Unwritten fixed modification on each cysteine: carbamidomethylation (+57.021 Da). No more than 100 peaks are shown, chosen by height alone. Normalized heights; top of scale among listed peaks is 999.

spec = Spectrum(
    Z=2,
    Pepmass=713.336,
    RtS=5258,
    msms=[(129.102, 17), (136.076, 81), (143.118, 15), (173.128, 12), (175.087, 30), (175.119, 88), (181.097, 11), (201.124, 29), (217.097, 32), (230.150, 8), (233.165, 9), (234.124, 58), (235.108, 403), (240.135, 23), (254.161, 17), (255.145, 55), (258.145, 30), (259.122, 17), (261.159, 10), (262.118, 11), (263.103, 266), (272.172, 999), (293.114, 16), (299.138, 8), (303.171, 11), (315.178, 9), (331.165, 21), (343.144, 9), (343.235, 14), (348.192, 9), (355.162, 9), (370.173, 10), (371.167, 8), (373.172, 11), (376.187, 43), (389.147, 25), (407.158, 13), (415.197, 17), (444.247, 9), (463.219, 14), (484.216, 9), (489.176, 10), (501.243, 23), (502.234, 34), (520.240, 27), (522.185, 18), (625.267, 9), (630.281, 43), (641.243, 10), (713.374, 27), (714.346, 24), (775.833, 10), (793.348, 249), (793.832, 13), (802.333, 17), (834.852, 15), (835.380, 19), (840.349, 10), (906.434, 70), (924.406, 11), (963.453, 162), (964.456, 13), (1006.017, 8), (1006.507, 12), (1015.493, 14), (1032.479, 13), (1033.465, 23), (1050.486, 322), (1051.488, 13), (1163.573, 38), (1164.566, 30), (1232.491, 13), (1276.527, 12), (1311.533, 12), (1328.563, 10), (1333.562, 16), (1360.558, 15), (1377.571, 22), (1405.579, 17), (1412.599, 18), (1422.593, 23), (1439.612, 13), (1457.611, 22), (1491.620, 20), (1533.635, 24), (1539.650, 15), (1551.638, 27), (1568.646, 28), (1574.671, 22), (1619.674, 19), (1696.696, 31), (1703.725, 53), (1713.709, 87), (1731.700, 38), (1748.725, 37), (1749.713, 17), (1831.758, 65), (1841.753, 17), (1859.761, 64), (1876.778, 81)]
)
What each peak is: 136.076 is imm(Y); 173.128 is LS-CO internal; 175.119 is y1; 201.124 is LS internal; 233.165 is FL-CO internal; 235.108 is a2; 240.135 is LSG-H2O internal; 254.161 is y2-H2O; 255.145 is y2-NH3; 258.145 is LSG internal; 261.159 is FL internal; 263.103 is b2; 272.172 is y2; 293.114 is YE internal; 348.192 is a3; 370.173 is y3-NH3; 376.187 is b3; 389.147 is YEN-H2O internal; 407.158 is YEN internal; 463.219 is b4; 484.216 is y4-NH3; 501.243 is y4; 502.234 is b5-H2O; 520.240 is b5; 522.185 is YEND internal; 630.281 is y5; 793.348 is y6; 906.434 is y7; 963.453 is y8; 964.456 is y8 13C; 1032.479 is y9-H2O; 1033.465 is y9-NH3; 1050.486 is y9; 1051.488 is y9 13C; 1163.573 is y10
Putative peptide: DFLSGIYENDPR 0.99
Elemental formula: C63H92N16O22; Calculated monoisotopic mass: 1424.6572 Da; Share of listed intensity explained: 70%; Backbone bonds with an ion: 9 of 11; Neutral mass: 1424.657 Da

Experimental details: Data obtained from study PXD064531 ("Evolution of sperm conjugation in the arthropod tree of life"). The sample: organism: Cuerna striata; material: spermatostyles (pooled from several males); extract: SDS-PAGE gel slice, in-gel tryptic digest; fraction: gel slice 2. Digestion: trypsin. Acquisition was done on Orbitrap Fusion Lumos.